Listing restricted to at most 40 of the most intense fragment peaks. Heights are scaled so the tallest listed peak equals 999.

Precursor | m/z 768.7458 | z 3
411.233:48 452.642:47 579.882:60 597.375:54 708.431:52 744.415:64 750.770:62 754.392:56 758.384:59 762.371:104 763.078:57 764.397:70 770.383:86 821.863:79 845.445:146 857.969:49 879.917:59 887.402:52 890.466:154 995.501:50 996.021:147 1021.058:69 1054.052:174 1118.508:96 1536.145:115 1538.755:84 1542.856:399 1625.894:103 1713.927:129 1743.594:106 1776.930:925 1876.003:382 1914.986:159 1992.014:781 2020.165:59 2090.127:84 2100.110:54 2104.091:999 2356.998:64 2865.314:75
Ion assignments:
m/z 2104.091: y19
m/z 1776.930: y16
m/z 1542.856: y14
m/z 1876.003: y17
m/z 996.021: y18^2
m/z 845.445: y15^2
m/z 762.371: b7
m/z 1625.894: y15-CH4SO
m/z 763.078: p-NH3^3
Hits:
1. SILDVSM(ox)GAQEPSRPLFSLIK	90%
Modifications: oxidation on M7 | Formula: C102H170N26O32S | Calculated monoisotopic mass: 2303.2195 Da | Bond coverage: 6 of 20 | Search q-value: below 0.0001 | Source protein: Tumor necrosis factor alpha-induced protein 2 (TNFAIP2, Q03169) | Residues: 632-652 | Precursor neutral mass: 2303.216 Da

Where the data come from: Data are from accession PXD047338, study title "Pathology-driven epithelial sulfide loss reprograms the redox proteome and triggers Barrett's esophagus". In terms of species, the sample is from Homo sapiens. Experimental condition: material: esophageal biopsy. Proteins were cut into peptides with trypsin. Acquisition was done on timsTOF Pro 2.